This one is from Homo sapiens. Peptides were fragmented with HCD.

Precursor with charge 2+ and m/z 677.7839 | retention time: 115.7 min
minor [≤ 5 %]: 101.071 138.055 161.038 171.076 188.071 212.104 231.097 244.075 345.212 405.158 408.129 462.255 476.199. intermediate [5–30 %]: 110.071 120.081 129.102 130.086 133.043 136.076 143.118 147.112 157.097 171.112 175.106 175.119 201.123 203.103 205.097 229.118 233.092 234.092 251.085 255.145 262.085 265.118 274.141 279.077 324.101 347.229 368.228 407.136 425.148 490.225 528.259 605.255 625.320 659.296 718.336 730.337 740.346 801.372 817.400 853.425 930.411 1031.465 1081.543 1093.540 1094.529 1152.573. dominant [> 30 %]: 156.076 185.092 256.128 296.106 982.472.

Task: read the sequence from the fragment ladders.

Precursor record: m/z 677.7839 | charge 2+ | neutral mass 1353.553 Da.

The y ions, taken from the C-terminus, build up from water plus a proton (19.018):
y1 156.076: +137.058 = H
y2 255.145: +99.069 = V
y3 368.228: +113.083 = L/I
y4 528.259: +160.031 = C(+57.02)
y5 659.296: +131.037 = M
y6 730.337: +71.041 = A
y7 801.372: +71.035 = A
y8 930.411: +129.039 = E
y9 1031.465: +101.054 = T
From the end of the y ladder to the whole peptide (MH+): 323.10 = perhaps C(+57.02) + Y (order unknown)

The b ions, taken from the N-terminus, build up from a proton (1.007):
b2 324.101: +323.094 = perhaps C(+57.02) + Y (order unknown)
b3 425.148: +101.047 = T

Putting the steps together: [gap 323.094]TEAAMC[Carbamidomethyl]LVH. This is not a full sequence. L = Leu or Ile.

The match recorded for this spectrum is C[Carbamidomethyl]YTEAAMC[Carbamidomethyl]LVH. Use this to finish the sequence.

- C[Carbamidomethyl]Y: calculated 323.094, observed 323.094
Calculated mass 1353.552 Da; observed 1353.553 Da.

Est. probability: 0.99
Peak labels:
* 110.07 = immonium H
* 133.04 = a1
* 136.08 = immonium Y
* 156.08 = y1
* 203.10 = internal TE-CO
* 231.10 = internal TE
* 255.15 = y2
* 265.12 = internal YT
* 296.11 = a2
* 324.10 = b2
* 368.23 = y3
* 407.14 = b3-H2O
* 425.15 = b3
* 476.20 = internal AMC[Carbamidomethyl]L
* 528.26 = y4
* 659.30 = y5
* 730.34 = y6
* 801.37 = y7
* 930.41 = y8
* 1031.47 = y9